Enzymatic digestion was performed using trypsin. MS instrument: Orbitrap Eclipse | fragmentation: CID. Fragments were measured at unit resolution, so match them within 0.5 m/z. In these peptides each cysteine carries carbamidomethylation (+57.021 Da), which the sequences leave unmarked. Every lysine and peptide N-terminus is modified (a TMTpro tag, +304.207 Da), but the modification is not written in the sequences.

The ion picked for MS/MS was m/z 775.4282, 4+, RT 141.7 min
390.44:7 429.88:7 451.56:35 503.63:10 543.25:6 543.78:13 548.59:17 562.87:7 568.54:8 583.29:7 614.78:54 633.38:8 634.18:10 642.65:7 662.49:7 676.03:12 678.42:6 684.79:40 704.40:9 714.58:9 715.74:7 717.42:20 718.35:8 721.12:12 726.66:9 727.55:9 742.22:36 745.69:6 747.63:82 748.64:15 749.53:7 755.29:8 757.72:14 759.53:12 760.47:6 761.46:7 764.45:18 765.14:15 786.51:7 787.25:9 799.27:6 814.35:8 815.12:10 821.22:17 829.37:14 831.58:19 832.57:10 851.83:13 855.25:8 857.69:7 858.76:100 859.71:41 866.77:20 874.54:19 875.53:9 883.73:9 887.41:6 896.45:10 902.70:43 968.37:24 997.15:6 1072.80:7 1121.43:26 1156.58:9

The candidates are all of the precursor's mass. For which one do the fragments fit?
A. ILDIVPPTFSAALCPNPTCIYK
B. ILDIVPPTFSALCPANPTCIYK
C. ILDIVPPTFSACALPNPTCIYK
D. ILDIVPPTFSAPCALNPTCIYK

B; ILDIVPPTFSALCPANPTCIYK. Matched b and y fragment ions: 10 for A, 12 for B, 10 for C and 10 for D.

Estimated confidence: almost certain, 99%
Peak assignments: 390.44 [a_1] | 451.56 [y_1] | 503.63 [a_2] | 614.78 [y_2] | 684.79 [y_9^2+] | 721.12 [b_11-H2O^2+] | 727.55 [y_3] | 759.53 [b_4] | 760.47 [b_4 isotope] | 821.22 [y_11^2+] | 857.69 [b_13-H2O^2+] | 858.76 [b_5] | 859.71 [b_5 isotope] | 866.77 [b_13^2+] | 1072.80 [y_16^2+] | 1121.43 [y_17^2+]